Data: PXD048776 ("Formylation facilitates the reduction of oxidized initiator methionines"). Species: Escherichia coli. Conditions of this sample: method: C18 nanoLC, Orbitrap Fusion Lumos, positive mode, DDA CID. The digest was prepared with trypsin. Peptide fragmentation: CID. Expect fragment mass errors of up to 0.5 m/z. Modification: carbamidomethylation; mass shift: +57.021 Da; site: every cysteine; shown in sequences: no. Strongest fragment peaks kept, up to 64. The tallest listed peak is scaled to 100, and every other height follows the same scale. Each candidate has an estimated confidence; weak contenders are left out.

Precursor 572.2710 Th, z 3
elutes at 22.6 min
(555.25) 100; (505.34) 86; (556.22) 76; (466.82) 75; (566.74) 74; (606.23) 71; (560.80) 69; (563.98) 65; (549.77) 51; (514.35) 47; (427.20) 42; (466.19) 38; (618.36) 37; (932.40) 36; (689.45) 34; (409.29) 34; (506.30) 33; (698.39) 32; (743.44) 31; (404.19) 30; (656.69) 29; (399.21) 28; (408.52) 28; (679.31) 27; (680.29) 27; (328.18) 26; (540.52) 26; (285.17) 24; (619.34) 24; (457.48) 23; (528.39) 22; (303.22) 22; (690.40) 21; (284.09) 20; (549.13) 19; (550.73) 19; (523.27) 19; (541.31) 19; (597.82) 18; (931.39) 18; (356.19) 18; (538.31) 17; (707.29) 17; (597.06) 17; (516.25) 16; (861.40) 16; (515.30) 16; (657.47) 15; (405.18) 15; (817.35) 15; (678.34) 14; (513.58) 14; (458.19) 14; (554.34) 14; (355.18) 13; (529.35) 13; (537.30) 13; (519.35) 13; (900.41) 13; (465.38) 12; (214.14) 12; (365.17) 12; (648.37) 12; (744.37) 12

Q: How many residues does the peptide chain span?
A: Number of residues: 16.

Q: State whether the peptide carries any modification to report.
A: No modification to report.

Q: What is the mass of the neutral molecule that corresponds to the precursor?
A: 1713.791 Da [(m/z − 1.00728) × 3].

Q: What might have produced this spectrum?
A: TEATHDQNEALTTGAR (prob. 99%)

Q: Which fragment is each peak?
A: 284.09 = b3-H2O, 303.22 = y3, 328.18 = b6^2, 404.19 = y4, 466.82 = y9^2, 505.34 = y5, 506.30 = y5 iso1, 513.58 = b9^2, 549.13 = b10^2, 606.23 = b11^2, 618.36 = y6, 656.69 = b12^2 or y12^2, 689.45 = y7, 707.29 = y13^2 or b13^2, 932.40 = y9